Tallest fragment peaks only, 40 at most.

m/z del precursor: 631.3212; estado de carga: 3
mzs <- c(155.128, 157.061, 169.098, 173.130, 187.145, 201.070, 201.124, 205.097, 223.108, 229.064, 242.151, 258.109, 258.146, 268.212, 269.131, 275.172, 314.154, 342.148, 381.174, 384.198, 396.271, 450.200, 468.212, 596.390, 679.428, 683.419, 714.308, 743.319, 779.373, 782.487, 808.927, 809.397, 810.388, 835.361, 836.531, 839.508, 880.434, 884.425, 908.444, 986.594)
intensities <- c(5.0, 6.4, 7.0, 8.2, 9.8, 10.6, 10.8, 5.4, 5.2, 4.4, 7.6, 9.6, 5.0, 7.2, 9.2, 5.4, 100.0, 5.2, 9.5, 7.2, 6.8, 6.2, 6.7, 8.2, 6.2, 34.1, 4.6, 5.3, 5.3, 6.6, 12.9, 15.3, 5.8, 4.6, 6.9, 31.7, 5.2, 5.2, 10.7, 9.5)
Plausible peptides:
1) SSTPPGESYFGVSSLQLK(+8), probability 99%
Mods: a heavy SILAC label on K18
Precursor error: -1.9 ppm
Explained intensity: 32%
Bonds covered: 9 of 17
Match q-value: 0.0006
Protein match: Serine/arginine repetitive matrix protein 2 (SRRM2, Q9UQ35)
Position in protein: 1041-1058
Protein's organism: Homo sapiens
Labelled peaks: 683.419 (y6); 839.508 (y8); 808.927 (y15²⁺); 258.109 (b3-H2O); 596.390 (y5); 268.212 (y2); 396.271 (y3); 468.212 (PPGES internal); 782.487 (y7); 157.061 (b2-H2O); 743.319 (b8); 155.128 (y1)

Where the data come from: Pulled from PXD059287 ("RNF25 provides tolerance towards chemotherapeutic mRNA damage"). organism=Homo sapiens. SILAC HAP1 lysates (RIPA, 500 mM NaCl, sonication) pooled 1:1:1, acetone precipitated, trypsin digested; diGly antibody or TiO2 enrichment, SCX fractionation, StageTips; nanoLC C18 55 cm, DDA top15 HCD on Orbitrap. Experimental condition: strain: HAP1; material: cells; dose: 5 µM; time: 4 hours; extract: diGly (ubiquitin remnant) peptide enrichment. Proteolysis: trypsin. Data were collected with HCD fragmentation on Q Exactive Plus.